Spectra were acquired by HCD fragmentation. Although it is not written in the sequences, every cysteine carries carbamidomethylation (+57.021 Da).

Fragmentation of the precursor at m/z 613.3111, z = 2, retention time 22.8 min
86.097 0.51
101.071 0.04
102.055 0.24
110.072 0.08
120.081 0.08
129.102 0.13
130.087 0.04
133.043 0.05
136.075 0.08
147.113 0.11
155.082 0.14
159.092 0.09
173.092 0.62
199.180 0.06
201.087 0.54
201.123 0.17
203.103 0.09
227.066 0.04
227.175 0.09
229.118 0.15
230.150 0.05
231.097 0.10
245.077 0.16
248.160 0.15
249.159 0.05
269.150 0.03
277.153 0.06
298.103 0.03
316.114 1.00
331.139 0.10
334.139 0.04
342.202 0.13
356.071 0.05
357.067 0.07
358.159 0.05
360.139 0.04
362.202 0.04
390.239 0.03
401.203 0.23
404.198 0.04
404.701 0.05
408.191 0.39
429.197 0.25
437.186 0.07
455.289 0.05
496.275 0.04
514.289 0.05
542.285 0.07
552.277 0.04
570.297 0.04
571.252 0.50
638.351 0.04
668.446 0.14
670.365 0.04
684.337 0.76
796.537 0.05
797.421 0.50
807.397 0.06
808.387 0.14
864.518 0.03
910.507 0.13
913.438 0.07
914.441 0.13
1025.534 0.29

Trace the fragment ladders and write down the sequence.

Precursor record: m/z 613.3111 | charge 2+ | neutral mass 1224.608 Da.

Take water plus a proton (19.018) as the start and read the y series from the C-terminus:
y1 147.113: +128.095 = K
y2 248.160: +101.047 = T
y3 408.191: +160.031 = C(+57.02)
y4 571.252: +163.061 = Y
y5 684.337: +113.085 = L/I
y6 797.421: +113.084 = L/I
y7 910.507: +113.086 = L/I
y8 1025.534: +115.027 = D
Step from the last y ion to MH+: 200.08 = perhaps A + E (order unknown)

The b ions, taken from the N-terminus, build up from a proton (1.007):
b2 201.087: +200.080 = perhaps A + E (order unknown)
b3 316.114: +115.027 = D
b4 429.197: +113.083 = L/I
b5 542.285: +113.088 = L/I

So far the sequence reads {200.080}DLLLYCTK, with masses in place of the unread parts. Mass does not tell L from I, so L stands for either.

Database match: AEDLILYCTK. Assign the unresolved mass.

- AE: calculated 200.080, observed 200.080
Total: 1224.606 Da calculated, 1224.608 Da from the precursor.

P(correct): 0.99
Ions assigned: y1 = 147.11 | y2 = 248.16 | y3 = 408.19 | y4 = 571.25 | y5 = 684.34 | y6 = 797.42 | y7 = 910.51 | y8 = 1025.53 | b2 = 201.09 | b3 = 316.11 | b4 = 429.20 | b5 = 542.29 | y1-18 = 129.10 | y1-17 = 130.09 | y2-18 = 230.15 | b3-18 = 298.10 | a2 = 173.09 | a4 = 401.20 | a5 = 514.29 | int(LI-28) = 199.18 | int(DL-28) = 201.12 | int(ED-18) = 227.07 | int(LI) = 227.18 | int(DL) = 229.12 | int(ED) = 245.08 | int(LY-28) = 249.16 | int(LY) = 277.15 | int(DLI) = 342.20 | int(EDL) = 358.16 | int(ILY) = 390.24 | int(LYC) = 437.19 | int(DLIL) = 455.29 | imm. L/I = 86.10 | imm. E = 102.06 | imm. C(cam) = 133.04 | imm. Y = 136.08